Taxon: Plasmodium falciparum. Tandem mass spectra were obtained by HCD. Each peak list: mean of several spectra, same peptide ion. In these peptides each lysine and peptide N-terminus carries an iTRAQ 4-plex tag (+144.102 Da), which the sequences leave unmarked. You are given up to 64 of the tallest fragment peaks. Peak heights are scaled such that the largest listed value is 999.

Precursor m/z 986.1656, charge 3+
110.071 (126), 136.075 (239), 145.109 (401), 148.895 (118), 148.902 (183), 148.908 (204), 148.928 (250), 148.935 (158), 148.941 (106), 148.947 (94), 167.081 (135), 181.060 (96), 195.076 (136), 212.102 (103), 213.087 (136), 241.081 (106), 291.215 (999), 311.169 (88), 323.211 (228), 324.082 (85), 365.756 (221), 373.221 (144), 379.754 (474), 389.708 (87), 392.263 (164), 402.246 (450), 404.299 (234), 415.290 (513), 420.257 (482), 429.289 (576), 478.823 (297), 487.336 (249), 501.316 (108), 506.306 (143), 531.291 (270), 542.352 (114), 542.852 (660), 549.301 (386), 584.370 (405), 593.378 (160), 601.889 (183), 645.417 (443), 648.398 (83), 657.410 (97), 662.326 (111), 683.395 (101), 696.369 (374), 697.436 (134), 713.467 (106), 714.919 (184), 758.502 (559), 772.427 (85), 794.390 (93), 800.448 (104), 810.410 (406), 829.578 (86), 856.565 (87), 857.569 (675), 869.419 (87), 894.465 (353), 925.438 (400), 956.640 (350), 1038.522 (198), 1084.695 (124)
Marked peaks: y1+ +K at 291.215; y2+ +E at 420.257; y3+ +E at 549.301; y4+ +F at 696.369; y5+ +N at 810.410; y6+ +D at 925.438; y7+ +L at 1038.522; b2+ +LD at 373.221; b3+ +K at 645.417; b3++ at 323.211; b4+ +L at 758.502; b4++ at 379.754; b5+ +V at 857.569; b5++ at 429.289; b6+ +V at 956.640; b6++ at 478.823; b7+ +Q at 1084.695; b7++ at 542.852; b8++ +T at 593.378; b9++ +Q at 657.410; b10++ +D at 714.919; b11++ +D at 772.427; b13++ +ED at 894.465; y2-H2O+ at 402.246; y3-H2O+ at 531.291; b8-H2O++ at 584.370; b9-H2O++ at 648.398; a5+ at 829.578; int DKL at 501.316; tag ion at 145.109
Peptide matches: {"LDKLVVQTQDDEDMLDNFEEK": 0.99}
PTMs: only the fixed ones | Intensity explained: 67% | Backbone bonds with an ion: 18 of 20